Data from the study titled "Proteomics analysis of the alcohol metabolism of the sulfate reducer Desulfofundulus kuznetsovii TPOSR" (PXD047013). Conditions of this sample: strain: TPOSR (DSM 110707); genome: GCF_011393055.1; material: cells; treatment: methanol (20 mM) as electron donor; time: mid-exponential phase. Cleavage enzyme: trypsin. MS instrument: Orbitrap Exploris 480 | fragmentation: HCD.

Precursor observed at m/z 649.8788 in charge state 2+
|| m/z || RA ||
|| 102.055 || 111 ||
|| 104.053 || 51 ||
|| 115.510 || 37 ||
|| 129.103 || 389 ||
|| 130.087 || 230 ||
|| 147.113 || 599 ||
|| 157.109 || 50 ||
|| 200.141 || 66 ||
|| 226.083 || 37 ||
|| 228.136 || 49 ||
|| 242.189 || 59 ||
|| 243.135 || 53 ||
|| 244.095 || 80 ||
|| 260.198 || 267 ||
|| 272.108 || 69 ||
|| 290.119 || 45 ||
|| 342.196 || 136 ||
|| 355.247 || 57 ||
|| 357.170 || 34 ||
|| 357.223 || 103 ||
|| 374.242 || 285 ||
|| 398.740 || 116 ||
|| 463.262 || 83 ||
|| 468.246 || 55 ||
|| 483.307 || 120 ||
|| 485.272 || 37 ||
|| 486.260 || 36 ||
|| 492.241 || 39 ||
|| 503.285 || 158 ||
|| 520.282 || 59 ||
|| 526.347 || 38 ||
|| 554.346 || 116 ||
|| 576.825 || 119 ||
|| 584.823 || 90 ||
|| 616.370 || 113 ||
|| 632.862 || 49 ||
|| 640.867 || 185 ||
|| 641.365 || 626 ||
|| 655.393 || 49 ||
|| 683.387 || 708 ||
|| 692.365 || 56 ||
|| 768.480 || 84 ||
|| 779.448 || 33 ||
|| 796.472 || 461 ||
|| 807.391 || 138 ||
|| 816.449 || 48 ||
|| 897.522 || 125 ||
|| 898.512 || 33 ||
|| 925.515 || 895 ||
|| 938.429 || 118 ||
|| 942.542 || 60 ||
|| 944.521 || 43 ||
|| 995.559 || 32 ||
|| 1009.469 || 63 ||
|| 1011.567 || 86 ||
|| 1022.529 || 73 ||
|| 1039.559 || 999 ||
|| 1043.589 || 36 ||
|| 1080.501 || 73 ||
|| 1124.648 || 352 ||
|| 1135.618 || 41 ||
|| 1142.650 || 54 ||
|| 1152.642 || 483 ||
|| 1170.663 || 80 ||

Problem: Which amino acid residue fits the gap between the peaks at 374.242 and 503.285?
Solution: Taking the difference yields 129.043, in agreement with glutamate (E), residue mass 129.043.

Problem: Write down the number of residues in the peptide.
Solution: It contains 11 residues.

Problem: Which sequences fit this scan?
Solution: RVVQAEIENLK
Est. probability: 0.99
Other contenders: nothing close

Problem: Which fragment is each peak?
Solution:
147.113  y1
260.198  y2
374.242  y3
503.285  y4
616.370  y5
816.449  y7
1142.650  y10
355.247  b3
483.307  b4
554.346  b5
683.387  b6
342.196  b6++
796.472  b7
398.740  b7++
925.515  b8
463.262  b8++
1039.559  b9
520.282  b9++
1152.642  b10
576.825  b10++
129.103  y1-H2O
130.087  y1-NH3
242.189  y2-H2O
485.272  y4-H2O
486.260  y4-NH3
1124.648  y10-H2O
779.448  b7-NH3
1022.529  b9-NH3
1135.618  b10-NH3
526.347  a5
655.393  a6
768.480  a7
897.522  a8
1011.567  a9
641.365  prec-NH3++
200.141  internal VQ-CO
226.083  internal EN-H2O
228.136  internal VQ
243.135  internal EI
244.095  internal EN
102.055  imm E

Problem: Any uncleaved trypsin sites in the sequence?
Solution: 1; cleavage was missed after R1.

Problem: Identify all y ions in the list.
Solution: y1, y2, y3, y4, y5, y7 and y10.

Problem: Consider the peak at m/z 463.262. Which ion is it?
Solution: The ion observed at m/z 463.262 is b8++. It represents the first 8 residues (RVVQAEIE), charge 2+.